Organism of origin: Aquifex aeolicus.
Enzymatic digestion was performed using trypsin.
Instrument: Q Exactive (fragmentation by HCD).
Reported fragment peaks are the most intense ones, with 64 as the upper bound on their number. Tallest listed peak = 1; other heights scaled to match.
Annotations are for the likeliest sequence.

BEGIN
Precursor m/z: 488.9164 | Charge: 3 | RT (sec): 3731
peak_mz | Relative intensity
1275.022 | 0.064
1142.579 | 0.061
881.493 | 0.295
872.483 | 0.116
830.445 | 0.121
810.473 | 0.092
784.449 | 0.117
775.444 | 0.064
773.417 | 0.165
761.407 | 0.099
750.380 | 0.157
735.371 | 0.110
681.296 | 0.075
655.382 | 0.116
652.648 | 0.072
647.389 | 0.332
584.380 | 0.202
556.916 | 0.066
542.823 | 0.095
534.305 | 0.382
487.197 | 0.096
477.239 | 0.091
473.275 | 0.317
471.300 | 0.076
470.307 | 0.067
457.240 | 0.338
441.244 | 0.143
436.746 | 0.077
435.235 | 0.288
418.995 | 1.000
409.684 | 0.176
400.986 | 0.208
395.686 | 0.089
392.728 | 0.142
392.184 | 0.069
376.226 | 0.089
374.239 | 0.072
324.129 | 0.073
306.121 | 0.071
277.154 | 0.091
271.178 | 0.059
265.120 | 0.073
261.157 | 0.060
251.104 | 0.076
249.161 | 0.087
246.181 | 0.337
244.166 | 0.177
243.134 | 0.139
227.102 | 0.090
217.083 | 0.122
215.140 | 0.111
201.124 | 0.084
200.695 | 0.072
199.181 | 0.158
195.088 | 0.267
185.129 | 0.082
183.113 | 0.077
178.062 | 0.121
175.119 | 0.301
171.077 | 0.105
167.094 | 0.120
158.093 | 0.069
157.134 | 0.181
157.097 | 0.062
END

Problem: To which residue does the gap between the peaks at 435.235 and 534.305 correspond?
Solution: Gap of 99.070 observed, consistent with residue mass 99.068 for valine (V).

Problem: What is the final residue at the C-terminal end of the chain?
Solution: It is arginine (R).

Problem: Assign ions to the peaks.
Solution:
m/z 175.119: y1
m/z 435.235: y3
m/z 534.305: y4
m/z 647.389: y5
m/z 784.449: y6
m/z 392.728: y6^2
m/z 881.493: y7
m/z 195.088: b2
m/z 324.129: b3
m/z 487.197: b4
m/z 681.296: b6
m/z 409.684: b7^2
m/z 158.093: y1-17
m/z 306.121: b3-18
m/z 167.094: a2
m/z 473.275: internal-LVPY

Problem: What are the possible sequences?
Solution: {"GHEYPPHLVPYR": "99%"}
Likely co-fragmented peptide: IANKEVPEPLLNK/3 at m/z 488.95, with b2 185.129, y2 261.157, y3 374.239, y5 584.380, b6 655.382, y7 810.473